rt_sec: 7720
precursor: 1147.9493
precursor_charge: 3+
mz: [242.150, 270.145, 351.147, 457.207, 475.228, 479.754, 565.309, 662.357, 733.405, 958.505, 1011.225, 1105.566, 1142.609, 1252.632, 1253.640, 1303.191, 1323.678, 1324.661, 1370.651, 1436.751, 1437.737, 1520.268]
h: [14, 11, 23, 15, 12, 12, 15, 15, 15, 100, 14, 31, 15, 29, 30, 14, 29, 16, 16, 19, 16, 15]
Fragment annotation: y(4) at 565.309; y(5) at 662.357; y(6) at 733.405; y(8) at 958.505; y(8)++ at 479.754; y(9) at 1105.566; y(10) at 1252.632; y(11) at 1323.678; y(12) at 1436.751; b(2) at 242.150; b(4)-NH3 at 475.228; y(10) M+1 at 1253.640
Best hit: QLYSFSIQAIEQNLKELLAFFPQAPIYNR
Match confidence: highly likely
Lower-ranked matches: n/a
Mods: none; Elemental formula: C162H245N39O44; Precursor mass error: +3.7 ppm; Explained intensity: 67%; Organism: Bacillus atrophaeus; Neutral mass: 3440.826 Da

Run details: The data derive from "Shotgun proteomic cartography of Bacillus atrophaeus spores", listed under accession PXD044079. This sample is of Bacillus atrophaeus ATCC 9372 origin. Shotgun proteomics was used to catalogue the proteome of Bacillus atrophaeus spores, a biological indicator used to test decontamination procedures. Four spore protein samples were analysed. Proteolysis was carried out with trypsin. Instrument for these spectra: Q Exactive HF.